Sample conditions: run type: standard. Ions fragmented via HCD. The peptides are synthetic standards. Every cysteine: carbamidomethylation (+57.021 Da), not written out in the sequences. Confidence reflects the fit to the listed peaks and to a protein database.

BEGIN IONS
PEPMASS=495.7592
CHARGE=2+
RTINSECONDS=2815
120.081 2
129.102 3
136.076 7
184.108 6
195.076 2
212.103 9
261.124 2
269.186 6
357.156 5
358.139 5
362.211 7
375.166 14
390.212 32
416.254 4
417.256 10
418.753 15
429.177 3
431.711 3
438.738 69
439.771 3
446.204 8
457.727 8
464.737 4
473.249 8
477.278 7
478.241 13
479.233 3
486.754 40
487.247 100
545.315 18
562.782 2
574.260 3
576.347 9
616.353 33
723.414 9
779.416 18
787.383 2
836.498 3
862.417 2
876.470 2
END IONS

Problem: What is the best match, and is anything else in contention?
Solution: NPYAQGRGK (0.99)

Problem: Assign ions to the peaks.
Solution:
- precursor-NH3 2+, 487.247
- y8 2+, 438.738
- precursor-H2O 2+, 486.754
- y6, 616.353
- y7 2+, 390.212
- y7, 779.416
- y5, 545.315
- b3, 375.166
- y4, 417.256
- b2, 212.103
- b4, 446.204
- imm Y, 136.076
- a2, 184.108
- b3-H2O, 357.156
- b3-NH3, 358.139
- b4-NH3, 429.177
- b5, 574.260
- y1-H2O, 129.102
- b2-NH3, 195.076
- y8, 876.470
- internal-PY, 261.124
- b7, 787.383

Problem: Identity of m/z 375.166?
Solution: The identity of the m/z 375.166 peak is b3: the first 3 residues (NPY), charge 1+.